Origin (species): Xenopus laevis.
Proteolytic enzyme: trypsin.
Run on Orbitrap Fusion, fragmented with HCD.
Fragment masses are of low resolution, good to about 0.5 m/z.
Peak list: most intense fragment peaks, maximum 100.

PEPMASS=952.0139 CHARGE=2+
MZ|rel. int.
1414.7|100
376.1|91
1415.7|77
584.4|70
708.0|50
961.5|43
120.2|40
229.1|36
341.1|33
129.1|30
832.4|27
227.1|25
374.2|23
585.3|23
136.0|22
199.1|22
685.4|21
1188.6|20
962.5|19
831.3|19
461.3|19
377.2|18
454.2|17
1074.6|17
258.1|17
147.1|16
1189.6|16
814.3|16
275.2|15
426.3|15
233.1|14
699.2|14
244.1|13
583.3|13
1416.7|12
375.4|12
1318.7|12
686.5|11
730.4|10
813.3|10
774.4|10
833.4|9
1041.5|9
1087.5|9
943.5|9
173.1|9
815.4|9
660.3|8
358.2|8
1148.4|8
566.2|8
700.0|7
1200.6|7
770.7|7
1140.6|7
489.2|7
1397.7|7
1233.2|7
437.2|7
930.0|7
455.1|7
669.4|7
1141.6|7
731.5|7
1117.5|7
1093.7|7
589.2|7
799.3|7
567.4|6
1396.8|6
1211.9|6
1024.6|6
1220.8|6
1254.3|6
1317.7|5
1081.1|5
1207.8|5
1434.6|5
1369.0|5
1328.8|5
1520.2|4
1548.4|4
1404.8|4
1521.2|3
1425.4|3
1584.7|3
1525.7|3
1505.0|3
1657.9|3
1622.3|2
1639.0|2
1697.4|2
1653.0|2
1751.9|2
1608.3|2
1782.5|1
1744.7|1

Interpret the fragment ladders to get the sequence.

Neutral precursor mass: 1902.013 Da, from m/z 952.0139 at charge 2+.

Start at 19.018 (water plus a proton) and follow the y series from the C-terminus:
y1 147.1: +128.1 = K/Q
y2 275.2: +128.1 = K/Q
y3 374.2: +99.0 = V
y5 584.4: +210.2 = a gap that could be L/I + P
y6 685.4: +101.0 = T
y7 832.4: +147.0 = F
y8 961.5: +129.1 = E
y9 1074.6: +113.1 = L/I
y10 1188.6: +114.0 = N
y11 1317.7: +129.1 = E
y12 1414.7: +97.0 = P
Last y ion to MH+: 488.3 = an unread stretch

The b series goes from the N-terminus, and its starting value is a proton (1.007):
b2 229.1: +228.1 = a gap that could be D + L/I, or E + V, or M + P, or N + N
b3 376.1: +147.0 = F
b4 489.2: +113.1 = L/I

Reading, N- to C-terminus: <gap 228.1>FLPENLEFT<gap 210.2>V(K/Q)(K/Q) (unresolved stretches are given as masses). L = Leu or Ile.

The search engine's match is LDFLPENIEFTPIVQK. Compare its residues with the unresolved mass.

The gap of 228.1 is LD, calculated 228.111.
The gap of 210.2 is PI, calculated 210.137.
Calculated mass 1902.014 Da; observed 1902.013 Da.

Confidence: firm
Fragment annotation:
1414.7 → y12
376.1 → b3
1415.7 → y12 iso1
584.4 → y5
708.0 → y12++
961.5 → y8
120.2 → immonium F
229.1 → b2
129.1 → y1-H2O
832.4 → y7
374.2 → y3
585.3 → y5 iso1
685.4 → y6
1188.6 → y10
962.5 → y8 iso1
461.3 → a4
377.2 → b3 iso1
1074.6 → y9
258.1 → y2-NH3
147.1 → y1
1189.6 → y10 iso1
275.2 → y2
686.5 → y6 iso1
833.4 → y7 iso1
358.2 → b3-H2O
1200.6 → b10-H2O
489.2 → b4
1397.7 → y12-NH3
1396.8 → y12-H2O
1317.7 → y11
1657.9 → y14-NH3